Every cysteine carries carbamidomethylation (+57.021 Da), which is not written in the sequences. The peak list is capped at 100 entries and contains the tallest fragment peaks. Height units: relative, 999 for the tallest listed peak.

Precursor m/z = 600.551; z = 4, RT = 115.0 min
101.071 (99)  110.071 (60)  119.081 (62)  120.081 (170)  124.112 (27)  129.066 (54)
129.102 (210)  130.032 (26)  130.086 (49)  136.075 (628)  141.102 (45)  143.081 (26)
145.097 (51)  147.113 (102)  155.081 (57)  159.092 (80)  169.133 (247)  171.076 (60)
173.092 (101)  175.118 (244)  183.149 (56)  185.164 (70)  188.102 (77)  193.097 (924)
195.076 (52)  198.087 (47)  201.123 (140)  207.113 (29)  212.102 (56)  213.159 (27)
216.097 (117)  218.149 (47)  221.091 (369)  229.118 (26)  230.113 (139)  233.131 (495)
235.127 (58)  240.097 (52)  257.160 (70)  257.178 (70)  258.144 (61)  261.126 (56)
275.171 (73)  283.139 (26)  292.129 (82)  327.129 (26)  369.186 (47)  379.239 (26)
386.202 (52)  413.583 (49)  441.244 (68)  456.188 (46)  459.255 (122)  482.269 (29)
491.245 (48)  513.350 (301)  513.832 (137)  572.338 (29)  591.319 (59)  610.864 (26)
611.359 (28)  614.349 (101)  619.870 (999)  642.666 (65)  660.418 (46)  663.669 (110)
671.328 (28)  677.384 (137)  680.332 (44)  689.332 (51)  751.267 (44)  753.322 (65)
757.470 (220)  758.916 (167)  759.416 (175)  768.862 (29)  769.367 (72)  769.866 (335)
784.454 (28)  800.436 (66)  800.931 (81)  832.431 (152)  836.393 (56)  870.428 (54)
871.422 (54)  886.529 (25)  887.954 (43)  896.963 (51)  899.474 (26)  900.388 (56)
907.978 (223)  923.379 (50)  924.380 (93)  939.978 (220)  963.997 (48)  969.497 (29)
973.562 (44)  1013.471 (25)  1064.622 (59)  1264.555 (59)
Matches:
1. GYATQSQM(+15.99)YDPDRIPFPLKR (confidence 99%)
Bond coverage: 12 of 19
Neutral mass: 2398.175 Da
Interpreted peaks: imm(Q) at 101.07 | imm(F) at 120.08 | imm(Y) at 136.08 | int. AT-28 at 145.10 | int. AT-18 at 155.08 | int. AT at 173.09 | y1 at 175.12 | int. QS-28 at 188.10 | a2 at 193.10 | int. QS-18 at 198.09 | int. TQ-18 at 212.10 | int. QS at 216.10 | b2 at 221.09 | int. TQ at 230.11 | y4^2+ at 257.18 | b3 at 292.13 | int. PDR at 369.19 | y6^2+ at 379.24 | y10^3+ at 413.58 | int. PDRI at 482.27 | y4 at 513.35 | y8^2+ at 513.83 | y10-18^2+ at 610.86 | y10-17^2+ at 611.36 | y10^2+ at 619.87 | y5 at 660.42 | y11^2+ at 677.38 | y6 at 757.47 | y12^2+ at 758.92 | y12^2+ isotope at 759.42 | y13-64^2+ at 800.44 | y13-64^2+ isotope at 800.93 | y13^2+ at 832.43 | y14-17^2+ at 887.95 | y15-64^2+ at 907.98 | y15^2+ at 939.98

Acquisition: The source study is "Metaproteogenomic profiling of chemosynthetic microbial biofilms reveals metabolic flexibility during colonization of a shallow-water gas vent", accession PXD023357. Sample conditions: organism: microbial mat metagenome (Epsilon- and Gammaproteobacteria); material: filamentous microbial biofilm; setting: shallow-water marine gas vent, about 3 m depth; extract: total protein, Laemmli buffer and urea, in-gel trypsin digest; method: label-free nanoLC-MS/MS, C18, Q Exactive HF, data-dependent acquisition. The proteins had been digested by trypsin.